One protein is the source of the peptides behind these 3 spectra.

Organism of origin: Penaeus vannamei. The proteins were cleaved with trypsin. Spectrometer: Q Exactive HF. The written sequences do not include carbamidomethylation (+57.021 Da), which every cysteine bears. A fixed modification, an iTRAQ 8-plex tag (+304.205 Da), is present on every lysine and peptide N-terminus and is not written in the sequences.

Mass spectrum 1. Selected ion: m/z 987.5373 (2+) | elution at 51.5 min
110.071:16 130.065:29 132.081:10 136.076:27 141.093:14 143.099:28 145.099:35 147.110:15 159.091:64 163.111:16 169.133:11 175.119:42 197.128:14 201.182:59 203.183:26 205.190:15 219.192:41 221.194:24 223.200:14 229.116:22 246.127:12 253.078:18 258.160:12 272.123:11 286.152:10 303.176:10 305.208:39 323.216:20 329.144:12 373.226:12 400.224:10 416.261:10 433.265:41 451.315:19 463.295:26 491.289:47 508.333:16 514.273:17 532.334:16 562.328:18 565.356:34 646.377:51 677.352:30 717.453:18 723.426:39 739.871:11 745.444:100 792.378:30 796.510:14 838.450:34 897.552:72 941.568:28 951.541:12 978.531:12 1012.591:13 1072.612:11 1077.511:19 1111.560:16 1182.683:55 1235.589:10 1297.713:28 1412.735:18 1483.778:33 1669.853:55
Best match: WADDGLDTGPILLQR
Probability: 99%
Lower-ranked matches: none in contention
Annotated peaks: {"y8": 897.552, "Imm-W": 159.091, "y11": 1182.683, "b1": 491.289, "y1": 175.119, "y14": 1483.778, "b3": 677.352, "b4": 792.378, "y12": 1297.713, "a1": 463.295, "b7": 1077.511, "b2": 562.328, "y13": 1412.735, "y7": 796.510, "y9": 1012.591, "parent-H2O²⁺": 978.531, "y2-NH3": 286.152, "b9": 1235.589, "y2": 303.176, "y3": 416.261}

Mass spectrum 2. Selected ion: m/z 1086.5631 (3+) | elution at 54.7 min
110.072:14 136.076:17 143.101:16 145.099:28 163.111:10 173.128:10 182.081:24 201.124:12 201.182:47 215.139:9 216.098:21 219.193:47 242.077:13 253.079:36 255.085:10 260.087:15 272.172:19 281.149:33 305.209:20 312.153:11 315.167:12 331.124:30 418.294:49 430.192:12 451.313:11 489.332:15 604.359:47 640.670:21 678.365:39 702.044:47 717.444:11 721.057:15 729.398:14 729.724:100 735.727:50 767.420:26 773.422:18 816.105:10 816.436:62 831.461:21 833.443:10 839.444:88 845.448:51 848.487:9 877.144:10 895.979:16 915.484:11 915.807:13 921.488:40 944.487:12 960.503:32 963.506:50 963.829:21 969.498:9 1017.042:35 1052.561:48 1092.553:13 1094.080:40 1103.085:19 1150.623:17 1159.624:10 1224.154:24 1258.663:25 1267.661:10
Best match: LADLMDEHKEELATIESIDSGAVY
Probability: 99%
Lower-ranked matches: none in contention
Annotated peaks: {"b6": 963.506, "b1": 418.294, "b13²⁺": 1052.561, "b3": 604.359, "b14-H2O²⁺": 1094.080, "b12²⁺": 1017.042, "y2": 281.149, "b11²⁺": 960.503, "internal-DSGA": 331.124, "b17-H2O²⁺": 1258.663, "y1": 182.081, "b16²⁺": 1224.154, "b9²⁺": 831.461, "internal-SGA": 216.098, "b14²⁺": 1103.085, "Imm-Y": 136.076, "b15-H2O²⁺": 1150.623, "b10²⁺": 895.979, "b2": 489.332, "internal-DSG": 260.087, "Imm-H": 110.072, "internal-DSG-H2O": 242.077, "b7": 1092.553, "internal-SGAV": 315.167, "b4": 717.444, "b17²⁺": 1267.661, "b15²⁺": 1159.624, "b5": 848.487}

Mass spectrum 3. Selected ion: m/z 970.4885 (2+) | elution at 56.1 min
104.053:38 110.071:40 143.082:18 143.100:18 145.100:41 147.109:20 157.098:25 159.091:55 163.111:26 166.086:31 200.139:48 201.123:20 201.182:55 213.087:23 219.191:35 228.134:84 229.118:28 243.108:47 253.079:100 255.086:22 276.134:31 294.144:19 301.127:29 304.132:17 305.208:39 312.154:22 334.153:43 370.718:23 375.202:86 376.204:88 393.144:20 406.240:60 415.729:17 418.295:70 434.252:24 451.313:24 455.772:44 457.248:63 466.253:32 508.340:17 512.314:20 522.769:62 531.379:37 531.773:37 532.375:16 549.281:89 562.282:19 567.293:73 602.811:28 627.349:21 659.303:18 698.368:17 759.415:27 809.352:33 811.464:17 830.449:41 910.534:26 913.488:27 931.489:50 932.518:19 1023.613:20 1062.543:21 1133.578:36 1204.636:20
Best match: EDPLATMAAADGVEVF
Probability: 99%
Lower-ranked matches: none in contention
Annotated peaks: {"b2": 549.281, "b6": 931.489, "b5": 830.449, "Imm-M": 104.053, "b8": 1133.578, "y1": 166.086, "b4": 759.415, "b6-H2O": 913.488, "b1": 434.252, "b7": 1062.543}

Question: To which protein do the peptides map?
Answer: 10-formyltetrahydrofolate dehydrogenase (C7M84_014802, A0A3R7PD39).

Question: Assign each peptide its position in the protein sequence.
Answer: EDPLATMAAADGVEVF (59-74), WADDGLDTGPILLQR (156-170), LADLMDEHKEELATIESIDSGAVY (503-526).

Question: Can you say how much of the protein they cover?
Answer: The peptides include 55 of the 913 residues of the protein (6%).